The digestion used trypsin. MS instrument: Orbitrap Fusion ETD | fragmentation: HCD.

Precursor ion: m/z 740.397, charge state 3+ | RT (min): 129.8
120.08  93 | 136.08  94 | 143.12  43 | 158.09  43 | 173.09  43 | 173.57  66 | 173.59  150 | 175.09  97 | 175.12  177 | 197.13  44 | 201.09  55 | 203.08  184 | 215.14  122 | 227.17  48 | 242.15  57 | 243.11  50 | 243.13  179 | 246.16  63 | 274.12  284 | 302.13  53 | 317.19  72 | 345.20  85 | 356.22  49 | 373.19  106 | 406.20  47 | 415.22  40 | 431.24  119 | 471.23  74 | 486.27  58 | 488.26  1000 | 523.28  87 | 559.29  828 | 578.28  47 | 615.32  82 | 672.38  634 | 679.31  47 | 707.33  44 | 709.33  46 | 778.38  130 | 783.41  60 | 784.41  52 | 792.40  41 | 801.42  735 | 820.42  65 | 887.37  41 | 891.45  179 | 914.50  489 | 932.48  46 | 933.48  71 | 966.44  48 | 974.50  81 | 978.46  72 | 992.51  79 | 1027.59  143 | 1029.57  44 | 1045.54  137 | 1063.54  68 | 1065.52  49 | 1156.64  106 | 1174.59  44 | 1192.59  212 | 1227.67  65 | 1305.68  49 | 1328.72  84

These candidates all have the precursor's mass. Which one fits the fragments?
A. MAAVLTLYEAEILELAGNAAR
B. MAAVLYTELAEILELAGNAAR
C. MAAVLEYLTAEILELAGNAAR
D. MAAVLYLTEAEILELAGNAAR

The answer is C.

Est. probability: 99%
Identified fragments: 136.08 -> Y immonium | 158.09 -> y1-17 | 173.09 -> int TA | 175.09 -> a2 | 175.12 -> y1 | 197.13 -> int LT-18 | 201.09 -> int AE | 203.08 -> b2 | 215.14 -> int LT | 227.17 -> int IL | 242.15 -> int AAV | 243.11 -> int AGN | 243.13 -> int LE | 246.16 -> y2 | 274.12 -> b3 | 302.13 -> int TAE | 317.19 -> y3 | 345.20 -> a4 | 356.22 -> int EIL | 373.19 -> b4 | 406.20 -> int LEY | 415.22 -> int LTAE | 431.24 -> y4 | 471.23 -> y5-17 | 486.27 -> b5 | 488.26 -> y5 | 559.29 -> y6 | 615.32 -> b6 | 672.38 -> y7 | 778.38 -> b7 | 783.41 -> y8-18 | 801.42 -> y8 | 891.45 -> b8 | 914.50 -> y9 | 974.50 -> b9-18 | 992.51 -> b9 | 1027.59 -> y10 | 1045.54 -> b10-18 | 1063.54 -> b10 | 1156.64 -> y11 | 1174.59 -> b11-18 | 1192.59 -> b11 | 1227.67 -> y12 | 1305.68 -> b12 | 1328.72 -> y13